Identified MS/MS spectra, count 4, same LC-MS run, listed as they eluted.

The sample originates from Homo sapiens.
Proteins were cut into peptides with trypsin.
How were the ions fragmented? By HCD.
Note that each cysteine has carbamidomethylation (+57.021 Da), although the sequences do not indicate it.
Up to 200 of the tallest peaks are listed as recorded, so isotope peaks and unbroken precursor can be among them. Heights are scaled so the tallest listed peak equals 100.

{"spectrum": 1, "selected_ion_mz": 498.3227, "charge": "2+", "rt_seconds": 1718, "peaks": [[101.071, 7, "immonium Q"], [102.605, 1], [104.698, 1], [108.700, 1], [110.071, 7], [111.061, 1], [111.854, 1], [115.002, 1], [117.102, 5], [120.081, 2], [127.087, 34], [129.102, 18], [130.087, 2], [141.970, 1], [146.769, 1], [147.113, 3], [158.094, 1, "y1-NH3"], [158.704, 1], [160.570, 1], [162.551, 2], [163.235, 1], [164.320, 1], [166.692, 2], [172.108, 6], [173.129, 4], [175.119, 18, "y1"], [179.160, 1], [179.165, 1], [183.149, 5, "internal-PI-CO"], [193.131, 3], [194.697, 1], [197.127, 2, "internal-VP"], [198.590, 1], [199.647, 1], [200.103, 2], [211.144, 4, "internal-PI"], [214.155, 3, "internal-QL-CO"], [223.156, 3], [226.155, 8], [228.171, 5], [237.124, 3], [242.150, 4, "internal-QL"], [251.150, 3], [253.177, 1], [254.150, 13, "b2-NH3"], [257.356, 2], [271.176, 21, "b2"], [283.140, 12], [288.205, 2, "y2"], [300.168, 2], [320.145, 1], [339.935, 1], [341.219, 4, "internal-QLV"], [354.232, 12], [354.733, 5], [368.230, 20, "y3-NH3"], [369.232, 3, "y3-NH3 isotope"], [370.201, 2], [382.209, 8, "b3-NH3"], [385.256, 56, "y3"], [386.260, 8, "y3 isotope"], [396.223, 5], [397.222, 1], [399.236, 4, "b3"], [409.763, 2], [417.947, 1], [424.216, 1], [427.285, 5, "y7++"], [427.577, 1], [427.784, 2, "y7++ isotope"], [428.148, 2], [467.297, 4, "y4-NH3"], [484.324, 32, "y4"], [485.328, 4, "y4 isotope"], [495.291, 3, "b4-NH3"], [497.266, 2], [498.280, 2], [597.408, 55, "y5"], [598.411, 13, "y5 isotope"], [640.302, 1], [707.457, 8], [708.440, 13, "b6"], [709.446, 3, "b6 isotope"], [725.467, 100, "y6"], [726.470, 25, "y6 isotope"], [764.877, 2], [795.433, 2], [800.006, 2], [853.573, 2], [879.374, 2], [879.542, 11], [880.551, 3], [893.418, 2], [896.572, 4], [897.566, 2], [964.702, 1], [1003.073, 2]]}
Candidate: (carb)-VKQLVPIR [secure, 99%]
Modified residues: carbamylation on the N-terminus | Chemical formula: C45H82N14O11 | Protein's organism: Homo sapiens

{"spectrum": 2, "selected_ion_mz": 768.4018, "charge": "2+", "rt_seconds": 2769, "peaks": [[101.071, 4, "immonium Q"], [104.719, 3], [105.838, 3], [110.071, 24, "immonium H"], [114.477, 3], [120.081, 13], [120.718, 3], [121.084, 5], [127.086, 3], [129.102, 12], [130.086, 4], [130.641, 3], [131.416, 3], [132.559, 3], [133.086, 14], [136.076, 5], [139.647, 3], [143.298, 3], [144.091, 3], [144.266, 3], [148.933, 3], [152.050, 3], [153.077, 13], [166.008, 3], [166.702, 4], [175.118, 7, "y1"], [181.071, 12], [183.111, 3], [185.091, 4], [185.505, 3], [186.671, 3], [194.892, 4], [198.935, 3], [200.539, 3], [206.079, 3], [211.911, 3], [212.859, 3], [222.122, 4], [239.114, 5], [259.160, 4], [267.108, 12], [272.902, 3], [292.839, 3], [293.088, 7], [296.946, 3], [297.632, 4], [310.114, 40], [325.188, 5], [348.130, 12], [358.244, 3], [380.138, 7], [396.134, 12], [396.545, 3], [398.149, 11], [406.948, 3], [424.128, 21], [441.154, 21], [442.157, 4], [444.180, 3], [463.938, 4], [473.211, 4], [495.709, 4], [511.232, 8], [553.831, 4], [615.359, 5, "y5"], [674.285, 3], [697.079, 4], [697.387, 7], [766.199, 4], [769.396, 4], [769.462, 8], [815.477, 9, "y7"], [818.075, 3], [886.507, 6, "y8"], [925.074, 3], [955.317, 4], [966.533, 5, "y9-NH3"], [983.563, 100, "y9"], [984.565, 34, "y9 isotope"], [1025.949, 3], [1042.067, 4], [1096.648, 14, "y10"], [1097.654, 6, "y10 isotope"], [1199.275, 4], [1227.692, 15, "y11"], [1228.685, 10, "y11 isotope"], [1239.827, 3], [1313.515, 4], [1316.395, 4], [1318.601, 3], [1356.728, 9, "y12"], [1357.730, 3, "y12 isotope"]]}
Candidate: (ac)-HEMLPASLIQAQR [probable, 90%]
Modified residues: acetylation on the N-terminus | Chemical formula: C66H110N20O20S | Protein's organism: Homo sapiens

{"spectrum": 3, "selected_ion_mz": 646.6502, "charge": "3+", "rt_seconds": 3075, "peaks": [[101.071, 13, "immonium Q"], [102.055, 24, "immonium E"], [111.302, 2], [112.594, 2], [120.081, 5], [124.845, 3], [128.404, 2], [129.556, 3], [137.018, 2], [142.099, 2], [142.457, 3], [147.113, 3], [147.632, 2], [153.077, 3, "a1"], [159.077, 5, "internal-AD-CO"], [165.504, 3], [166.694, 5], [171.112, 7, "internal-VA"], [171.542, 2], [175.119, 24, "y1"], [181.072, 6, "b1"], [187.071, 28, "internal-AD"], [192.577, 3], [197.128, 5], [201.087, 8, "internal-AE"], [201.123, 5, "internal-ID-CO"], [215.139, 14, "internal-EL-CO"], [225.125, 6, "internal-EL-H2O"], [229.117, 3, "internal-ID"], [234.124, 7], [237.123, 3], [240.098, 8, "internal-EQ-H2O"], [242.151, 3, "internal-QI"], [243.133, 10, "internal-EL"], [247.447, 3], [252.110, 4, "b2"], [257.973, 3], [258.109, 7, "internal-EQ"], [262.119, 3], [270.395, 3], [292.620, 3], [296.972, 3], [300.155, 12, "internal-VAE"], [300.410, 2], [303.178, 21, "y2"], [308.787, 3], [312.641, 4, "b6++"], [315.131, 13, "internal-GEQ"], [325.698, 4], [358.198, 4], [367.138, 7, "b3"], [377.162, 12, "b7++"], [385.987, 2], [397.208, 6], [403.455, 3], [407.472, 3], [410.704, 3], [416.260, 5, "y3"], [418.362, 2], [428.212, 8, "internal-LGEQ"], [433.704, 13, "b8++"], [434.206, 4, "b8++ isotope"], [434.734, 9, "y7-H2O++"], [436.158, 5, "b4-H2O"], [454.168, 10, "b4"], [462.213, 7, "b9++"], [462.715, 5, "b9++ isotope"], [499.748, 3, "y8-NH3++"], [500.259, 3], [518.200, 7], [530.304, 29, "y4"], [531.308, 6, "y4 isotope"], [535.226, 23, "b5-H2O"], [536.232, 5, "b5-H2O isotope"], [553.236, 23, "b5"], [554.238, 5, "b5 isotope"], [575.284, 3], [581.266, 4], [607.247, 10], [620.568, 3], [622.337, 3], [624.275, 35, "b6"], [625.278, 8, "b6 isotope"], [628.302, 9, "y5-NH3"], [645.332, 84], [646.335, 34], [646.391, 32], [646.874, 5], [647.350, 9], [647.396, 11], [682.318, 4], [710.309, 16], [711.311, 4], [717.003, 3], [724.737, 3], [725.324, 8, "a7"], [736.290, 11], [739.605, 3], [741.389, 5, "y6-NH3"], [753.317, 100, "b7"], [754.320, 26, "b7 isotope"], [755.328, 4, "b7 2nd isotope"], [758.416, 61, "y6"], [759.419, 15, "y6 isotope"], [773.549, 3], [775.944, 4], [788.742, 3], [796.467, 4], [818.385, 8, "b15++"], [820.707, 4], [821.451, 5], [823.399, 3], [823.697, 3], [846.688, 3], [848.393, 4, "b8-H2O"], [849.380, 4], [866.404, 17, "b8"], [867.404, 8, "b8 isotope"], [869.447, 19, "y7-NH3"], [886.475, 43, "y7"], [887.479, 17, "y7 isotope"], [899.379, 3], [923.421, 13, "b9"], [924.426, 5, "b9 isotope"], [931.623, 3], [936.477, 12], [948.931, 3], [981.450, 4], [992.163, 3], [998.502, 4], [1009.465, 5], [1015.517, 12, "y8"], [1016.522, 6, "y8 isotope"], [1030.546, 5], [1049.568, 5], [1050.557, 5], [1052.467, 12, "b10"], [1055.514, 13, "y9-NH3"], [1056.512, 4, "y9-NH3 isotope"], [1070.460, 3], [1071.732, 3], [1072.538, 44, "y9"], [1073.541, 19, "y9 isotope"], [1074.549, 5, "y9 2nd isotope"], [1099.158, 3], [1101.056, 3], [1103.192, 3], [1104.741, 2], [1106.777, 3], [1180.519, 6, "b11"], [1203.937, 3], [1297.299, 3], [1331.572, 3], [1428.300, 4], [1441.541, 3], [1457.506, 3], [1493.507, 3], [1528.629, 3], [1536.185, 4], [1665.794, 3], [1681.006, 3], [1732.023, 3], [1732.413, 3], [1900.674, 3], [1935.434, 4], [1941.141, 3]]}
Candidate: (carb)-HADSVAELGEQIDNLQR [secure, 99%]
Modified residues: carbamylation on the N-terminus | Chemical formula: C79H128N26O31

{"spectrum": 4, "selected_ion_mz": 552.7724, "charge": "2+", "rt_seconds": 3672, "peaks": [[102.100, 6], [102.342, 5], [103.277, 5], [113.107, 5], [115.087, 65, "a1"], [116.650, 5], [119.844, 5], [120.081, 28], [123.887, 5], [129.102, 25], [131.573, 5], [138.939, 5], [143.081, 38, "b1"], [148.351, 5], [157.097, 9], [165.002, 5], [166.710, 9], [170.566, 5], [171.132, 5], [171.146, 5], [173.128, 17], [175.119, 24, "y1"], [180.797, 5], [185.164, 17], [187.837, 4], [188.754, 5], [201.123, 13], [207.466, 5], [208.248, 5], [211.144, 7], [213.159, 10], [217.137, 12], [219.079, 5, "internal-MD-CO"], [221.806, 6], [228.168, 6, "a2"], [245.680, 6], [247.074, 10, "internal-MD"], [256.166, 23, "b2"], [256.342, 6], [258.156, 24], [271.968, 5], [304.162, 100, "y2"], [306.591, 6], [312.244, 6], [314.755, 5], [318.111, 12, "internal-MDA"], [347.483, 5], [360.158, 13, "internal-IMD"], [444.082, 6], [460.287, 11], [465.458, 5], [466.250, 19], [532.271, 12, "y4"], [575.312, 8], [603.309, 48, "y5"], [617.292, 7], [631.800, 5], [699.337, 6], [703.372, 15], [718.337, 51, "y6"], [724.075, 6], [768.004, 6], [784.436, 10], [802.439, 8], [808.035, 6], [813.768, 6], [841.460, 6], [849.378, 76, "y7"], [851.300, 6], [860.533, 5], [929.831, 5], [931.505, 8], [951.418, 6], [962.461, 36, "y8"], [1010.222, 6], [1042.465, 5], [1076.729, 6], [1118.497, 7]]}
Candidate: (carb)-VIMDALDER [secure, 99%]
Modified residues: carbamylation on the N-terminus | Chemical formula: C45H77N13O17S | Protein's organism: Homo sapiens